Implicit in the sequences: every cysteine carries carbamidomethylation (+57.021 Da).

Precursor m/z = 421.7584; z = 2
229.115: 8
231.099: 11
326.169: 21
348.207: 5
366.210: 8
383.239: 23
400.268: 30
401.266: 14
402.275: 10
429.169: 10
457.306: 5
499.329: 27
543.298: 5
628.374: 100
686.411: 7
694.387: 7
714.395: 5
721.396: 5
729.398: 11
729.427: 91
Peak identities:
400.268 y3 +PKR
499.329 y4 +V
628.374 y5 +E
729.427 y6 +T
383.239 y3-NH3
326.169 b3-H2O
231.099 internal TE
Candidate: ITEVPKR - secure
Formula: C37H67N11O11
Precursor error: +0.1 ppm
Matched intensity: 75%
Protein: Starch-binding associating with outer membrane (SAMN05444388_103394, A0A1M5LA70)
Location: 446-452
Taxon: Flavobacterium johnsoniae
Precursor neutral mass: 841.502 Da
Order not fixed by the main ion series: P5-R7

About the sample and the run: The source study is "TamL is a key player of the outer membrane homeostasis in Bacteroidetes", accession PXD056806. The specimen is from Flavobacterium johnsoniae. Recorded for this sample: medium: CYE medium. The digesting enzyme was trypsin. Note that the instrument was timsTOF Pro.